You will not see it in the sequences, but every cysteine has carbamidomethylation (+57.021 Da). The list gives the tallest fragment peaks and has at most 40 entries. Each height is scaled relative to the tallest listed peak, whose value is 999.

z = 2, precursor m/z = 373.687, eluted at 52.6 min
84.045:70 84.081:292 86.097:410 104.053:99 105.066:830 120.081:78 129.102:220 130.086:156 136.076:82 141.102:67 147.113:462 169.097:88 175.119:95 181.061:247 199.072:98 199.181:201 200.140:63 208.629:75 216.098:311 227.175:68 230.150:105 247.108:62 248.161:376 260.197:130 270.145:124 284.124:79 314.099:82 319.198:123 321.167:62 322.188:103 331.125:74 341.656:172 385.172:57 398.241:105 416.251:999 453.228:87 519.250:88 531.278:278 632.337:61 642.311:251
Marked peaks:
| m/z | ion |
|---|---|
| 84.045 | imm Q-NH3 |
| 84.081 | imm K-NH3 |
| 129.102 | y1-H2O |
| 130.086 | y1-NH3 |
| 141.102 | internal PA-CO |
| 147.113 | y1 |
| 169.097 | internal PA |
| 199.072 | b2-NH3 |
| 208.629 | y4++ |
| 216.098 | b2 |
| 230.150 | y2-H2O |
| 248.161 | y2 |
| 270.145 | internal PAT |
| 284.124 | internal DPA |
| 314.099 | b3-NH3 |
| 319.198 | y3 |
| 321.167 | y6-H2O++ |
| 331.125 | b3 |
| 385.172 | internal DPAT |
| 398.241 | y4-H2O |
| 416.251 | y4 |
| 531.278 | y5 |
| 642.311 | y6-NH3 |
ID: SQDPATK (confidence 0.99)
Chemical formula: C30H51N9O13
Calculated mass: 745.3606 Da
Matched intensity: 61%
Bonds covered: 5 of 6
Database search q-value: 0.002
Cleavage: one end was not made by the enzyme

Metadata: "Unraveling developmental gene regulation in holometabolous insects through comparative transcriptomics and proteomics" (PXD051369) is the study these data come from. The material is from Bombyx mori. Conditions of this sample: material: whole animal; time: egg, freshly laid (white); stage: egg. Digestion: trypsin. MS instrument: Orbitrap Exploris 480 | fragmentation: HCD.